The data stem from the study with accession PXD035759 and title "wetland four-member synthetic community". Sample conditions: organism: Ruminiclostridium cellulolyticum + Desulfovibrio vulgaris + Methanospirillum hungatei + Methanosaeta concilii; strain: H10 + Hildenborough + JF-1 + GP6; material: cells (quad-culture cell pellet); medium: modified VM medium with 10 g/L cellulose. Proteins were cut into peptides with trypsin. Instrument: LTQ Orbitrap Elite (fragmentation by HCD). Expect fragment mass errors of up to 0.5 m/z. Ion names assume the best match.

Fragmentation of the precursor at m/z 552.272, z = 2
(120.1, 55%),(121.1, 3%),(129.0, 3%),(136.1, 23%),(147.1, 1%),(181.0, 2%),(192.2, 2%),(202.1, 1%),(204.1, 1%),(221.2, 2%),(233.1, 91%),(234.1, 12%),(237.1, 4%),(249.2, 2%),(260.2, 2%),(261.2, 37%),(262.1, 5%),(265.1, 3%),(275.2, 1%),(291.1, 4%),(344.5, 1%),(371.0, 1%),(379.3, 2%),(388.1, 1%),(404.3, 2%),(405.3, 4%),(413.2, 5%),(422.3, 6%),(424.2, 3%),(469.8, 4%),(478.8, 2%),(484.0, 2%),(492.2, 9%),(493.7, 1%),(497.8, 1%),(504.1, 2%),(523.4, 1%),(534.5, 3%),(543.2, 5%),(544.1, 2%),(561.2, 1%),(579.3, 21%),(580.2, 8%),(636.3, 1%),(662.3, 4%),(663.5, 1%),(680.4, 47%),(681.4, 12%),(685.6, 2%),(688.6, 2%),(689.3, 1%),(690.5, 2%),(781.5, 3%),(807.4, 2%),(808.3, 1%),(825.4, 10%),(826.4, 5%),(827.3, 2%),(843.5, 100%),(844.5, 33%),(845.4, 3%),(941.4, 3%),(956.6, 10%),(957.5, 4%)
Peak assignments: y4 = 405.3, y5 +S = 492.2, y6 +S = 579.3, y7 +T = 680.4, y8 +Y = 843.5, y8++ = 422.3, y9 +L = 956.6, b2 +FL = 261.2, b3 +Y = 424.2, y7-H2O = 662.3, y8-H2O = 825.4, y9-H2O++ = 469.8, a2 = 233.1, immonium Y = 136.1, y6 13C = 580.2, y7-H2O 13C = 663.5, y8 13C = 844.5
Putative peptide: FLYTSSNSGK
Certainty: 0.99
Other candidates: none
Chemical formula: C49H74N12O17; Theoretical neutral mass: 1102.5295 Da; Cleavages seen: 6 of 9; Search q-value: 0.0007; Neutral mass: 1102.529 Da; Order taken from the database: N7-K10